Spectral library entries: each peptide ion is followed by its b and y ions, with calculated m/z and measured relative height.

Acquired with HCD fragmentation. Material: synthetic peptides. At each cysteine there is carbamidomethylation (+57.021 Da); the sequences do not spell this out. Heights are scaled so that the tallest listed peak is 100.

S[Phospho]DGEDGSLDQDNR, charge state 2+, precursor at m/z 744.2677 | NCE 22
1313.417   2 <b12+>
1205.503   7 <y11+>
1199.374   6 <b11+>
1148.481   16 <y10+>
1084.347   7 <b10+>
1019.439   92 <y9+>
956.288   8 <b9+>
904.412   95 <y8+>
847.390   75 <y7+>
841.261   4 <b8+>
760.358   72 <y6+>
728.177   5 <b7+>
647.274   100 <y5+>
603.255   32 <y11++>
584.124   13 <b5+>
574.744   17 <y10++>
532.247   39 <y4+>
510.223   4 <y9++>
469.097   19 <b4+>
404.189   33 <y3+>
340.054   5 <b3+>
289.162   29 <y2+>
283.033   7 <b2+>
175.119   11 <y1+>

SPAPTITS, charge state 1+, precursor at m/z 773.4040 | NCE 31
686.372   7 <y7+>
668.361   11 <b7+>
589.319   11 <y6+>
567.314   23 <b6+>
518.282   100 <y5+>
454.230   19 <b5+>
353.182   10 <b4+>
320.182   10 <y3+>
256.129   28 <b3+>
207.098   7 <y2+>
185.092   22 <b2+>

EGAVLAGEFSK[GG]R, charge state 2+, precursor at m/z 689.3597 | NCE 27
1120.611   7 <y9+>
1021.543   69 <y8+>
908.458   100 <y7+>
874.430   1 <b9+>
837.421   91 <y6+>
780.400   10 <y5+>
727.362   2 <b8+>
651.357   15 <y4+>
624.838   1 <y11++>
598.320   1 <b7+>
596.328   2 <y10++>
560.809   7 <y9++>
541.298   9 <b6+>
511.275   6 <y8++>
504.289   9 <y3+>
470.261   14 <b5+>
454.733   2 <y7++>
417.257   3 <y2+>
357.177   23 <b4+>
258.108   30 <b3+>
187.071   4 <b2+>
175.119   6 <y1+>

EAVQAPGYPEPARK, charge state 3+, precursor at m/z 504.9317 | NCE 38
1085.574   3 <y10+>
1014.537   19 <y9+>
917.484   16 <y8+>
860.462   5 <y7+>
697.399   100 <y6+>
653.325   2 <b7+>
600.346   10 <y5+>
543.291   3 <y10++>
507.772   15 <y9++>
499.251   5 <b5+>
471.304   68 <y4+>
430.735   4 <y7++>
428.214   2 <b4+>
374.251   2 <y3+>
349.203   15 <y6++>
300.155   2 <b3+>
236.156   5 <y4++>
201.087   19 <b2+>
147.113   2 <y1+>

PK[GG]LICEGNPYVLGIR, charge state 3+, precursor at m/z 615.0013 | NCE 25
1117.600   3 <y10+>
1026.504   35 <b8+>
988.557   7 <y9+>
931.536   5 <y8+>
912.461   20 <b7+>
873.472   1 <y14++>
855.439   12 <b6+>
817.493   100 <y7+>
778.401   2 <b13++>
752.403   2 <y13++>
749.890   2 <b12++>
726.397   14 <b5+>
720.440   23 <y6+>
693.348   3 <b11++>
643.814   6 <b10++>
566.366   22 <b4+>
562.282   5 <b9++>
557.377   34 <y5+>
513.755   13 <b8++>
466.272   5 <y8++>
458.309   26 <y4+>
456.734   6 <b7++>
453.282   3 <b3+>
428.223   9 <b6++>
409.250   86 <y7++>
363.702   5 <b5++>
345.224   17 <y3+>
340.198   3 <b2+>
288.203   2 <y2+>
175.119   5 <y1+>

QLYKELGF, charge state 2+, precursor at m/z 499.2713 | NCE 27
869.477   16 <y7+>
832.456   11 <b7+>
775.435   11 <b6+>
756.393   100 <y6+>
593.329   53 <y5+>
465.234   11 <y4+>
416.732   11 <b7++>
378.700   21 <y6++>
336.192   11 <y3+>
242.150   16 <b2+>
223.108   100 <y2+>
166.086   89 <y1+>

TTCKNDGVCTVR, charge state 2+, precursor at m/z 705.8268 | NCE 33
1208.551   26 <y10+>
1048.520   37 <y9+>
920.425   100 <y8+>
806.383   38 <y7+>
720.298   6 <b6+>
691.356   64 <y6+>
655.303   25 <y11++>
634.334   6 <y5+>
605.271   44 <b5+>
604.779   71 <y10++>
535.266   25 <y4+>
524.764   19 <y9++>
375.235   6 <y3+>
363.133   7 <b3+>
274.187   6 <y2+>
203.103   9 <b2+>
175.119   17 <y1+>

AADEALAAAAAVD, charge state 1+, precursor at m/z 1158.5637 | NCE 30
926.458   11 <b11+>
855.421   50 <b10+>
784.384   80 <b9+>
713.346   100 <b8+>
642.309   86 <b7+>
571.272   53 <b6+>
458.188   42 <b5+>
387.151   19 <b4+>
258.108   8 <b3+>

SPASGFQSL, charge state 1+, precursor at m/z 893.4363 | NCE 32
675.310   24 <b7+>
547.251   73 <b6+>
400.183   50 <b5+>
347.193   28 <y3+>
343.161   53 <b4+>
256.129   100 <b3+>
185.092   46 <b2+>

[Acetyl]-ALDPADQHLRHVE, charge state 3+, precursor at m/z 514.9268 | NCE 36
1033.517   16 <y8+>
918.490   16 <y7+>
790.432   32 <y6+>
658.821   10 <y11++>
653.373   40 <y5+>
601.307   100 <y10++>
552.781   32 <y9++>
540.289   35 <y4+>
517.262   19 <y8++>
459.749   14 <y7++>
395.720   11 <y6++>
384.188   23 <y3+>
342.166   3 <b3+>
247.129   15 <y2+>
227.139   29 <b2+>
148.060   13 <y1+>